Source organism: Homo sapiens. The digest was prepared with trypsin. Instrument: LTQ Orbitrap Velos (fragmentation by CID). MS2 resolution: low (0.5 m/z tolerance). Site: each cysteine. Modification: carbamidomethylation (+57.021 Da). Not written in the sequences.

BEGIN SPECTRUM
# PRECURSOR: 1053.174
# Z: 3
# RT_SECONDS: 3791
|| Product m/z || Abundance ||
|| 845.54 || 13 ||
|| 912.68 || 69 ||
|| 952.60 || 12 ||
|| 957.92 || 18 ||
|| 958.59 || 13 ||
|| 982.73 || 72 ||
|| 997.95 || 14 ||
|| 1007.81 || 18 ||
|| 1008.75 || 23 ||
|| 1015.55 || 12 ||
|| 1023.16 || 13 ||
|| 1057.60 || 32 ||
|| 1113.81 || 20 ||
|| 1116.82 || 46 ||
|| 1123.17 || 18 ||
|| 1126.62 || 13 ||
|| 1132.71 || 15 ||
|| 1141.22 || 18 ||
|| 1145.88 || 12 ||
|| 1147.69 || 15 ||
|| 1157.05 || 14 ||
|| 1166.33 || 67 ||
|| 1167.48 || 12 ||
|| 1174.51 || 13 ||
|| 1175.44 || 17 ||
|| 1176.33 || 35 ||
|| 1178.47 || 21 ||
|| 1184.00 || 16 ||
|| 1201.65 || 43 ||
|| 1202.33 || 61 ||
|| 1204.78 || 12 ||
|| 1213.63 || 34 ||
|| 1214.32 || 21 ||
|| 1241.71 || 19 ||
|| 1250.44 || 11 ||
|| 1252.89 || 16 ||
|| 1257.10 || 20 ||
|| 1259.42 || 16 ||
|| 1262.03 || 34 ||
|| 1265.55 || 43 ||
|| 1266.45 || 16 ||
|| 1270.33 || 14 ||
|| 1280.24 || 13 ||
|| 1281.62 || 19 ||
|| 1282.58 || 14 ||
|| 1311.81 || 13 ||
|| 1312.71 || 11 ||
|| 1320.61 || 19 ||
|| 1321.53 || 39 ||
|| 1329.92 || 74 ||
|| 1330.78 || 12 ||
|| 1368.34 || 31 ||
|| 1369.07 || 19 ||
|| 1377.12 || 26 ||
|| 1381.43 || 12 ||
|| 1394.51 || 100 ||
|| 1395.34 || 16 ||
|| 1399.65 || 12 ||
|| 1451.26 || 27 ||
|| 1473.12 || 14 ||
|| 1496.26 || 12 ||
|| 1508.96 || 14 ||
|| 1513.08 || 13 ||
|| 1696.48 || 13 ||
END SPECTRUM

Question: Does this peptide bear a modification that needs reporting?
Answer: None to report.

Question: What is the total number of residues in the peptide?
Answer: The peptide has 27 residues.

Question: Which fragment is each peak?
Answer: 845.54 (y7), 957.92 (y15++), 982.73 (b18++), 1007.81 (y16++), 1116.82 (y18++), 1126.62 (b11-H2O), 1157.05 (b20++ or y19-H2O++), 1166.33 (y19++), 1201.65 (y20++), 1204.78 (b21-H2O++), 1213.63 (b21++), 1265.55 (y21++), 1281.62 (y10), 1282.58 (y10 M+1), 1329.92 (y22++), 1394.51 (y23++)

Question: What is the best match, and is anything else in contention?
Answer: AADIEQQAVFAVFDENKSWYLEDNINK 99%

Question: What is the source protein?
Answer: Coagulation factor V (F5, P12259), residues 539 to 565.

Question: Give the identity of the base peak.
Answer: For m/z 1394.51, the assignment is y23++: the last 23 residues (EQQAVFAVFDENKSWYLEDNINK), charge 2+.

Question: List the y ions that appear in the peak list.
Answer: y7, y10, y15, y16, y18, y19, y20, y21, y22 and y23.